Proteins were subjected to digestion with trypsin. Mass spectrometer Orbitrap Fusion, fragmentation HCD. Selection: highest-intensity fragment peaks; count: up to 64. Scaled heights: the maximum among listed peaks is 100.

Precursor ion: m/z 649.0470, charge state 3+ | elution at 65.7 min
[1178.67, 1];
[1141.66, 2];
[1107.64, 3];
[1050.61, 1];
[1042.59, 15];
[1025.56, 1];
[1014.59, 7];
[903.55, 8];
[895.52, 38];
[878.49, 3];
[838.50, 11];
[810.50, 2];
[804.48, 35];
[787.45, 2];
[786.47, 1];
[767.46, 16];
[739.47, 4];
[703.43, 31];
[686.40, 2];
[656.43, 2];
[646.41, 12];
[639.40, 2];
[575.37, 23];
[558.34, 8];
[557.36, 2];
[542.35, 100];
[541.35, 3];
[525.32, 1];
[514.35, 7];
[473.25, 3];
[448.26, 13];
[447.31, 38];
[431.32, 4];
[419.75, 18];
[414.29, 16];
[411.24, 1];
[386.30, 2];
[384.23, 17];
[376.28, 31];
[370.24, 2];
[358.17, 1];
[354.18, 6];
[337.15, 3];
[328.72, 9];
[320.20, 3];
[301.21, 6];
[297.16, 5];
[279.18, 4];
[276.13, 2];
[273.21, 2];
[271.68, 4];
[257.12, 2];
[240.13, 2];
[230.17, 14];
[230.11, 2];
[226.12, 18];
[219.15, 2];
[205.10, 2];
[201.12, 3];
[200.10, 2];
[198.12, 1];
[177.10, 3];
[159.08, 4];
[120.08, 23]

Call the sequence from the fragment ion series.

Taking the precursor at m/z 649.0470 with its charge of 3+, we get a neutral mass of 1944.119 Da.

y series, reading in from the C-terminus, initial value water plus a proton (19.018):
y1 376.28: +357.26 = K(+229.16)
y2 447.31: +71.03 = A
y3 575.37: +128.06 = Q
y4 646.41: +71.04 = A
y5 703.43: +57.02 = G
y6 804.48: +101.05 = T
y7 903.55: +99.07 = V
y8 1050.61: +147.06 = F
y9 1107.64: +57.03 = G
y10 1178.67: +71.03 = A
From the last y ion to the intact peptide (MH+): 766.46 = a gap (residues unknown)

For the b series, read from the N-terminus and start from a proton (1.007):
b1 301.21: +300.20 = A with the terminal +229.16
b2 414.29: +113.08 = L/I
b3 542.35: +128.06 = Q
b4 639.40: +97.05 = P
b5 767.46: +128.06 = Q
b6 838.50: +71.04 = A
b7 895.52: +57.02 = G
b8 1042.59: +147.07 = F
b9 1141.66: +99.07 = V

So the match is (+229.16)-ALQPQAGFVTGAQAK(+229.16), and its mass works out to 1944.120 Da. Caveat: nothing in these steps tells L from I.

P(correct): 99%
Annotation:
120.08	imm. F
159.08	internal TG
177.10	internal GF-CO
198.12	internal QP-CO
200.10	internal QA
201.12	internal VT
205.10	internal GF
226.12	internal QP
230.11	internal TGA
230.17	tag ion
257.12	internal QAG
273.21	a1
276.13	internal AGF
297.16	internal PQA
301.21	b1
354.18	internal QPQ
358.17	internal TGAQ
376.28	y1
386.30	a2
414.29	b2
447.31	y2
514.35	a3
525.32	b3-NH3
542.35	b3
557.36	y3-H2O
558.34	y3-NH3
575.37	y3
639.40	b4
646.41	y4
686.40	y5-NH3
703.43	y5
739.47	a5
767.46	b5
786.47	y6-H2O
787.45	y6-NH3
804.48	y6
810.50	a6
838.50	b6
878.49	b7-NH3
895.52	b7
903.55	y7
1014.59	a8
1025.56	b8-NH3
1042.59	b8
1050.61	y8
1107.64	y9
1141.66	b9
1178.67	y10